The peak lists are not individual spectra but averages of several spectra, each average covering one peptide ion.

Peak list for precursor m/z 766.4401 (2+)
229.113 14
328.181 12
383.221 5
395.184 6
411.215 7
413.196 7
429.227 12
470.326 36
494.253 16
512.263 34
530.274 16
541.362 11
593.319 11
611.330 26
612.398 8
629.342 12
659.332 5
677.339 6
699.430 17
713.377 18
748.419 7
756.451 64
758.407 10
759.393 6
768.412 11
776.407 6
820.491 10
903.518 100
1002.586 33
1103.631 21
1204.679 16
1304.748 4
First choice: VEVTTVFGSAAPLLK
Match confidence: 99%
Molecular formula: C71H118N16O21 | Calculated monoisotopic mass: 1530.8657 Da | Intensity explained: 80% | Backbone bonds with an ion: 10 of 14 | Residues the ladder does not order: V1-E2, P12-K15
Explained peaks: 229.11 -> b2, 328.18 -> b3, 411.22 -> b4-H2O, 429.23 -> b4, 470.33 -> y4, 512.26 -> b5-H2O, 530.27 -> b5, 541.36 -> y5, 611.33 -> b6-H2O, 612.40 -> y6, 629.34 -> b6, 699.43 -> y7, 748.42 -> a7, 756.45 -> y8, 776.41 -> b7, 903.52 -> y9, 1002.59 -> y10, 1103.63 -> y11, 1204.68 -> y12

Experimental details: Sample origin: Zea mays. Method used for fragmentation: CID.